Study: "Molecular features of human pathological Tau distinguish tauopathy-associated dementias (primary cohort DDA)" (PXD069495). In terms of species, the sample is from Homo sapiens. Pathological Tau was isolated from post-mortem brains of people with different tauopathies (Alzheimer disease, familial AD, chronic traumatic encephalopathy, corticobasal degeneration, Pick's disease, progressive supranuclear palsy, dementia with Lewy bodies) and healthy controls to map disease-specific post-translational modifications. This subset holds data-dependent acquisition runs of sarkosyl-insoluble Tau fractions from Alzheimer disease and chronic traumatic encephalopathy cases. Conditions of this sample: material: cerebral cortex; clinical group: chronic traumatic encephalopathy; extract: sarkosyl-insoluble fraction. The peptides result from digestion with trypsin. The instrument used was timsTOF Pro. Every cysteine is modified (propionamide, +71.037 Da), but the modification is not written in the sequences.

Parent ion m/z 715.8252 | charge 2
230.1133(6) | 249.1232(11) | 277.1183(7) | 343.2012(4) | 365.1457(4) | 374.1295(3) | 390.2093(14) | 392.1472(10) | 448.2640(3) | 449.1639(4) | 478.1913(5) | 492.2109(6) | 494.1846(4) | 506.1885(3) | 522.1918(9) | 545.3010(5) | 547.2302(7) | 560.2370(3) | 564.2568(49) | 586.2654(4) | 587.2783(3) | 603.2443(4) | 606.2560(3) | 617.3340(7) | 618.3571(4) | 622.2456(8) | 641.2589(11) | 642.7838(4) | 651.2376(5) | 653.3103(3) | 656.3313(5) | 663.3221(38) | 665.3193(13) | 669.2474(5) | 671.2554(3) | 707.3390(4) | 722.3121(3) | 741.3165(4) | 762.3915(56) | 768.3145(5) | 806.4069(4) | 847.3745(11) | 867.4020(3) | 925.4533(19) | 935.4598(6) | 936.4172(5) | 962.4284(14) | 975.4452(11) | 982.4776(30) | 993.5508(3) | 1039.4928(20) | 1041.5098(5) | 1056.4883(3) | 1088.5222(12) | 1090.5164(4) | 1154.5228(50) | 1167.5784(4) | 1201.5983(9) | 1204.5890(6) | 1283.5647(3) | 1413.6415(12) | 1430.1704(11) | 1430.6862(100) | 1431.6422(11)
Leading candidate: FEDGGYVVCNTR (prob. 99%)
Molecular formula: C61H91N17O21S
Mass error: +4.4 ppm
Explained intensity: 50%
Neutral mass: 1429.636 Da
Labelled peaks:
230.1133(6) ? | 249.1232(11) a2 | 277.1183(7) b2 | 343.2012(4) ? | 365.1457(4) ? | 374.1295(3) b3-H2O | 390.2093(14) y3 | 392.1472(10) b3 | 448.2640(3) ? | 449.1639(4) b4 | 478.1913(5) a5 | 492.2109(6) ? | 494.1846(4) ? | 506.1885(3) b5 | 522.1918(9) ? | 545.3010(5) ? | 547.2302(7) y4-NH3 | 560.2370(3) ? | 564.2568(49) y4 | 586.2654(4) ? | 587.2783(3) ? | 603.2443(4) ? | 606.2560(3) ? | 617.3340(7) ? | 618.3571(4) ? | 622.2456(8) ? | 641.2589(11) a6 | 642.7838(4) ? | 651.2376(5) b6-H2O | 653.3103(3) ? | 656.3313(5) ? | 663.3221(38) y5 | 665.3193(13) ? | 669.2474(5) b6 | 671.2554(3) ? | 707.3390(4) ? | 722.3121(3) ? | 741.3165(4) ? | 762.3915(56) y6 | 768.3145(5) b7 | 806.4069(4) ? | 847.3745(11) ? | 867.4020(3) ? | 925.4533(19) y7 | 935.4598(6) ? | 936.4172(5) ? | 962.4284(14) ? | 975.4452(11) ? | 982.4776(30) y8 | 993.5508(3) ? | 1039.4928(20) y9 | 1041.5098(5) ? | 1056.4883(3) ? | 1088.5222(12) ? | 1090.5164(4) ? | 1154.5228(50) y10 | 1167.5784(4) ? | 1201.5983(9) ? | 1204.5890(6) ? | 1283.5647(3) y11 | 1413.6415(12) ? | 1430.1704(11) ? | 1430.6862(100) ? | 1431.6422(11) ?